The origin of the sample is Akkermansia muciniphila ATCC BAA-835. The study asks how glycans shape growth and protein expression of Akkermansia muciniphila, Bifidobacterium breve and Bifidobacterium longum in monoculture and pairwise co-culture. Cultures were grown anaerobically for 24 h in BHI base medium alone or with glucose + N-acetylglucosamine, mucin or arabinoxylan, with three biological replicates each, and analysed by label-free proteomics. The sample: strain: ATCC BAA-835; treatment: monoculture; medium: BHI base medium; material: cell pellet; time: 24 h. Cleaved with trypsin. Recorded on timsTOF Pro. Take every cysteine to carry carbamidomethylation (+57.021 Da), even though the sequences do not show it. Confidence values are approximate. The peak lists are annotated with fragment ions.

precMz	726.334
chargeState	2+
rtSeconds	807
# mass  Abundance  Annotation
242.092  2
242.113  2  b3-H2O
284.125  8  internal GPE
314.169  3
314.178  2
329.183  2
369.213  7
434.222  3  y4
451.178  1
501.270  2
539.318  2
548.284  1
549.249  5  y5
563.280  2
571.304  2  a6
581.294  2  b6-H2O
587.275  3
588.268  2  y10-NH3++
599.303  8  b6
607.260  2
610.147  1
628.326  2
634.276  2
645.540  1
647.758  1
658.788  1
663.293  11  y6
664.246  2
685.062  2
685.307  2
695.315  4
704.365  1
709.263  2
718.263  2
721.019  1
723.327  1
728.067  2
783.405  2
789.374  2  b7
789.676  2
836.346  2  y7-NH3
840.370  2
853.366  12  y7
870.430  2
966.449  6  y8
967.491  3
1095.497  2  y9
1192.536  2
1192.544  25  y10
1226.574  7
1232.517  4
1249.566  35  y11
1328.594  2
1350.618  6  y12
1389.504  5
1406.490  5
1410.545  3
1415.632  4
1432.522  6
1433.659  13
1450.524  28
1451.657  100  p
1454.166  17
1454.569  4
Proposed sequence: TTGPEIW[+3.9949]NDTEGK
Chance of being right: 90%
Could also be: nothing close
PTMs: oxidation to kynurenine on W7 | Formula: C61H94N16O25 | Calculated monoisotopic mass: 1450.6576 Da | Cleavages seen: 9 of 12 | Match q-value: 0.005 | Protein: Cysteine synthase (Amuc_2014, B2UP53) | Stretches of unproven order: T10-K13